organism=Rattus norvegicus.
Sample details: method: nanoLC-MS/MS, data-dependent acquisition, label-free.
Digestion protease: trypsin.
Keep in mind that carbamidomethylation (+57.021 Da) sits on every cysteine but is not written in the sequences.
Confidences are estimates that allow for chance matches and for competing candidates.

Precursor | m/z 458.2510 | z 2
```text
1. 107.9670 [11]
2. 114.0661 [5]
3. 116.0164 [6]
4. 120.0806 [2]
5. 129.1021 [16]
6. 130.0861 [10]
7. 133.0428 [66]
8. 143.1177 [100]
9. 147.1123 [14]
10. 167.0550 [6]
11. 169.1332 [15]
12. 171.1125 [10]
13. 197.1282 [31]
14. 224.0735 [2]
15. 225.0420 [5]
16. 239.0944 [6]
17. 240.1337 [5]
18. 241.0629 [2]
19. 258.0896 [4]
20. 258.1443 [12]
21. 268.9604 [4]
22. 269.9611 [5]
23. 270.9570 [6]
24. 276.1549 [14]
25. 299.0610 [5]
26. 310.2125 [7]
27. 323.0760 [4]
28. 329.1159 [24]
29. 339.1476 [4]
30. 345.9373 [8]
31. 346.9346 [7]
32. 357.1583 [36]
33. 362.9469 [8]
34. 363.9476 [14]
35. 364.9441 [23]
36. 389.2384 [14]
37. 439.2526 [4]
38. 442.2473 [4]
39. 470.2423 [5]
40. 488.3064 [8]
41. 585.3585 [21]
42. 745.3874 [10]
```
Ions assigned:
ion	m/z
y1	147.1123
y2	276.1549
y3	389.2384
y4	488.3064
y5	585.3585
y6	745.3874
b2	171.1125
y1-H2O	129.1021
y1-NH3	130.0861
y2-H2O	258.1443
a2	143.1177
int(PVI)	310.2125
int(CPV)	357.1583
int(PVIE)	439.2526
int(ICPV)	470.2423
imm(C(cam))	133.0428
Top candidate: GICPVIEK
How sure: 99%
PTMs: only the fixed ones | Matched intensity: 62% | Backbone bonds with an ion: 6 of 7